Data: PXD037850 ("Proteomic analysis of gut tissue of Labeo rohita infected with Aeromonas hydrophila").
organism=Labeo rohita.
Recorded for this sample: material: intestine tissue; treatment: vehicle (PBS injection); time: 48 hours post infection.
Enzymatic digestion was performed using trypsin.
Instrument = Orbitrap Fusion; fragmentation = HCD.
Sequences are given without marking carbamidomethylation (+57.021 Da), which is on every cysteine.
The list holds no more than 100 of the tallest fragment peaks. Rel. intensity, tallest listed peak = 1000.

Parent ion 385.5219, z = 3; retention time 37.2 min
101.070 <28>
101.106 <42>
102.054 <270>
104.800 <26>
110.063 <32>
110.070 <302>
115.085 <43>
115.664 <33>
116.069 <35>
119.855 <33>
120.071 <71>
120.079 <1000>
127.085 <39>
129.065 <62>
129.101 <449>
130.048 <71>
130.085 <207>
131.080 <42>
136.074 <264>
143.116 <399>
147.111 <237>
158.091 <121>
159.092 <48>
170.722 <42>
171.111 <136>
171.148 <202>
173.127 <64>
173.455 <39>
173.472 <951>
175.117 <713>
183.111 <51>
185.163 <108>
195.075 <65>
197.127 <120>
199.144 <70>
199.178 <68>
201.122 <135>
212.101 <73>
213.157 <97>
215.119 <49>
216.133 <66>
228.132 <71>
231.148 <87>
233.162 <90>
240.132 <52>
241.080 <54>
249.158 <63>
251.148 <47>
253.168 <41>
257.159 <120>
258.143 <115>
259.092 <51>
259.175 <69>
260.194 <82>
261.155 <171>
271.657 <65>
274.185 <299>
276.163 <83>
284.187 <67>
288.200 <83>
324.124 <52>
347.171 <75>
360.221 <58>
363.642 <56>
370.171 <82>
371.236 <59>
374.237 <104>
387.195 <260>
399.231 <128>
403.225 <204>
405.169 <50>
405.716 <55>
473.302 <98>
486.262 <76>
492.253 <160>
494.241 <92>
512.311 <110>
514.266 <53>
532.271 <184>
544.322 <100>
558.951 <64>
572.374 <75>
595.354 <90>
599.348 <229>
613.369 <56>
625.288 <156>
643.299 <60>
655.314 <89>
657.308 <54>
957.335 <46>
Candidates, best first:
- KSMFEEEVR, 99%
Modifications: none; Formula: C49H79N13O17S; Theoretical neutral mass: 1153.5438 Da; Explained intensity: 28%
Matched peaks: a1 101.106; imm. E 102.054; imm. F 120.079; y1-17 158.091; y1 175.117; b2 216.133; y2-17 257.159; y2 274.185; b3 347.171; y3 403.225; b4 494.241; y4-18 514.266; y4 532.271; y5-18 643.299